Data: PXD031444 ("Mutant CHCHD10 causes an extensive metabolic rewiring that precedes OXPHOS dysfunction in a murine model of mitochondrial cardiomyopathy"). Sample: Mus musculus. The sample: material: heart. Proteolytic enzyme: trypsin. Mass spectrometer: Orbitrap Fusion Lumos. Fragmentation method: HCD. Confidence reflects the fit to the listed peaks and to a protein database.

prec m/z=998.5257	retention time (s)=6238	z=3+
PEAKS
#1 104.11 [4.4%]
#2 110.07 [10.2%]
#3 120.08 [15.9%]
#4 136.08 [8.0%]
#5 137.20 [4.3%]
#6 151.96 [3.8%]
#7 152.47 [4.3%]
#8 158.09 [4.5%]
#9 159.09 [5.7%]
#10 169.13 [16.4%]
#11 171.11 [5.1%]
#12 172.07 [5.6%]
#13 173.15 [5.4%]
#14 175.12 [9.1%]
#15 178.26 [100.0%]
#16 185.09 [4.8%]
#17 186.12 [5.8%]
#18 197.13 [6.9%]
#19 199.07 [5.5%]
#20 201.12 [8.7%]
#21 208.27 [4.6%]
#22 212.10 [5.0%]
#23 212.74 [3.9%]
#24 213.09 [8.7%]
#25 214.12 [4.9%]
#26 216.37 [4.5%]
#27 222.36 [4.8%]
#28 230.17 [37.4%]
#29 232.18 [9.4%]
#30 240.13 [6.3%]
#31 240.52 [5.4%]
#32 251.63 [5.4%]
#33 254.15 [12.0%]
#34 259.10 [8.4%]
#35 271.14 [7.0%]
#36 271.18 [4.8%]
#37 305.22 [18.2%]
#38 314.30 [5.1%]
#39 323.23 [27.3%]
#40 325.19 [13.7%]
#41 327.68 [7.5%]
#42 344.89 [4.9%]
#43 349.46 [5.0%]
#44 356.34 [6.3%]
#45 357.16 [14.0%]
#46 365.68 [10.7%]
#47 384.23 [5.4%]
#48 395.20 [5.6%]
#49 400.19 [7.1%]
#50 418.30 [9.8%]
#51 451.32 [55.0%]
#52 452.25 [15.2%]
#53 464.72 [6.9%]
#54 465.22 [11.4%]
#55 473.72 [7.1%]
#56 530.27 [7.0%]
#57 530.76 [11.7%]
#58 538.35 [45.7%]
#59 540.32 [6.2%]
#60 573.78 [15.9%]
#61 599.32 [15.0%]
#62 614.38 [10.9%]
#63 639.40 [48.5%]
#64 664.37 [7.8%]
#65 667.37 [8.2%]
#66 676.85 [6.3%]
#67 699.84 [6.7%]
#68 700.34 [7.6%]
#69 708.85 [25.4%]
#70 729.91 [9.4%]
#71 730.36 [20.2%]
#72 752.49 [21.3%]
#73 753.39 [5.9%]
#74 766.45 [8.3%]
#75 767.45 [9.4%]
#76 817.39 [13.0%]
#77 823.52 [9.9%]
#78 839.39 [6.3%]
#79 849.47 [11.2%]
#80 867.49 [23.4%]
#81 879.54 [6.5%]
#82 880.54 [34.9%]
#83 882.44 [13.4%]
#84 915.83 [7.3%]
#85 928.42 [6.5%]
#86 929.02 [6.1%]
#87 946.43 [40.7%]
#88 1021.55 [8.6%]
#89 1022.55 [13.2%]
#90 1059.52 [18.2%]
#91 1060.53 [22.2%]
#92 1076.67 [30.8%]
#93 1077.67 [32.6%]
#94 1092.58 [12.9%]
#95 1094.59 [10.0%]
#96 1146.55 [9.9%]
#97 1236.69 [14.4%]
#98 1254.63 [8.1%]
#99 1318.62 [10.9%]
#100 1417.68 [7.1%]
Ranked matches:
  [+304.2071]-M[+15.9949]FMSELSGNVIDIC[+57.0215]PVGALTSK[+304.2071]	firm, 99%
Mods: a TMTpro tag on the N-terminus, oxidation on M1, carbamidomethylation on C14 and a TMTpro tag on K22
Calculated mass: 2992.5569 Da
Share of listed intensity explained: 44%
Bonds covered: 15 of 21
Precursor neutral mass: 2992.555 Da
Order taken from the database: G8-I13, P15-V16
Interpreted peaks: 120.08: Imm-F, 254.15: internal-PVG, 259.10: internal-SGN, 271.14: internal-GNV, 305.22: cleaved tag, 325.19: internal-PVGA, 357.16: internal-C[+57.0215]PV, 384.23: internal-GNVI, 451.32: y(1), 452.25: b(1), 538.35: y(2), 599.32: b(2), 639.40: y(3), 730.36: b(3), 752.49: y(4), 753.39: b(4)-CH4SO, 817.39: b(4), 823.52: y(5), 880.54: y(6), 882.44: b(5)-CH4SO, 928.42: b(5)-H2O, 946.43: b(5), 1059.52: b(6), 1060.53: b(6) iso1, 1076.67: y(8), 1077.67: y(8) iso1, 1146.55: b(7), 1236.69: y(9)